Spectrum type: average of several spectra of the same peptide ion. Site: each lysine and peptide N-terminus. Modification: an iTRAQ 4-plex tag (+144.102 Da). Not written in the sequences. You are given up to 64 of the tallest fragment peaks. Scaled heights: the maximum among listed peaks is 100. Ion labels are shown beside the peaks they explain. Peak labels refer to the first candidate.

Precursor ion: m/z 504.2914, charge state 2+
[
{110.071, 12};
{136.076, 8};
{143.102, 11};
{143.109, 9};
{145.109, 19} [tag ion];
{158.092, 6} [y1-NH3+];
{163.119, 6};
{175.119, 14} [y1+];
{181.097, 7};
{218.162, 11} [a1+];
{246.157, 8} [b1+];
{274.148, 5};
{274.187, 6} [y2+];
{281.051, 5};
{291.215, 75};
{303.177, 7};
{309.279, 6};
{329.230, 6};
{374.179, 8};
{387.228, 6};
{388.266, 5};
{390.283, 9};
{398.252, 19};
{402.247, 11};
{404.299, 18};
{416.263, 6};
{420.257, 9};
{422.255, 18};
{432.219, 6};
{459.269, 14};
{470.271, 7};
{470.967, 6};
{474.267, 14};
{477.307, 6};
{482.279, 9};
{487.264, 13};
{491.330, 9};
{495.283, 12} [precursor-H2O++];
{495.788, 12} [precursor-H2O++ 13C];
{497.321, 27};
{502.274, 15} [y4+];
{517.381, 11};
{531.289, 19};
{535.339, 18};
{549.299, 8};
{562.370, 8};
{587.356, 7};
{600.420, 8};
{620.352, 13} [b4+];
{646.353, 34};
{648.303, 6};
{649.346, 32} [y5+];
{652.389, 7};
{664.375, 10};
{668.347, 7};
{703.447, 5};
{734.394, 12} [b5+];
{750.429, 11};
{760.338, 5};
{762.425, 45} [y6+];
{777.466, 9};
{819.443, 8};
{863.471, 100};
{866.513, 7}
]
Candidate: TLFNNVR (prob. 99%)
Mods: only the fixed ones; Molecular formula: C42[13C]3H74N13[15N]O12; Calculated mass: 1006.5682 Da; Stretches of unproven order: none

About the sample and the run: The analysed material came from Plasmodium falciparum. Fragmentation method: HCD.